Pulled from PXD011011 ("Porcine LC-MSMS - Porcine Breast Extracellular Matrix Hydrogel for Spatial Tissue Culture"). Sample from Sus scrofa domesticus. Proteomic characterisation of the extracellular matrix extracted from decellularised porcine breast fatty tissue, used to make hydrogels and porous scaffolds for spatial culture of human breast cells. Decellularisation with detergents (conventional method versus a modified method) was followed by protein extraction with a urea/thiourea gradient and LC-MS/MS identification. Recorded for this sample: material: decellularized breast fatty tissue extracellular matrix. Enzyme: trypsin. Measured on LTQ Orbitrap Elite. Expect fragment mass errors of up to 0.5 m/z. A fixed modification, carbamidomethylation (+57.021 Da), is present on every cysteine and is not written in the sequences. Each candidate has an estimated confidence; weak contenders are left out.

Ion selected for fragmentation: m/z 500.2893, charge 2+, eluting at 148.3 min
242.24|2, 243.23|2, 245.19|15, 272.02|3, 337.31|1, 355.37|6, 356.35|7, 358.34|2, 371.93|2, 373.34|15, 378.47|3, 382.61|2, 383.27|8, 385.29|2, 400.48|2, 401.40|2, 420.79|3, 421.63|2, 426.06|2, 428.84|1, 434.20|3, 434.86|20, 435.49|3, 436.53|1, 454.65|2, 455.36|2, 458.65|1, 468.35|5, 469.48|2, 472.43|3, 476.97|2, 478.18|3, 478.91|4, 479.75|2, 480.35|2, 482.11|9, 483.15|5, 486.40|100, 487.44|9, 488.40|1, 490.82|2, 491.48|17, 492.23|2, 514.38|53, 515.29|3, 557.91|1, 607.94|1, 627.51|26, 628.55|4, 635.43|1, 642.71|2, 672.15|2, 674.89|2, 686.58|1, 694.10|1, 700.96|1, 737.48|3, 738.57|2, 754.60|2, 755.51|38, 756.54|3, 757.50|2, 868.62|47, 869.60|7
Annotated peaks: 245.19 is y(2) +IL, 373.34 is y(3) +Q, 486.40 is y(4) +L, 514.38 is b(5), 627.51 is b(6) +L, 755.51 is b(7) +Q, 868.62 is b(8) +I, 355.37 is y(3)-H2O, 356.35 is y(3)-NH3, 737.48 is b(7)-H2O, 491.48 is precursor-H2O++, 487.44 is y(4) M+1, 515.29 is b(5) M+1, 628.55 is b(6) M+1, 756.54 is b(7) M+1
Rank 1: IEDGVLQIL
Estimated probability: 0.99
Other candidates: nothing close
Precursor mass error: -0.8 ppm
Intensity explained: 71%
Neutral mass: 998.564 Da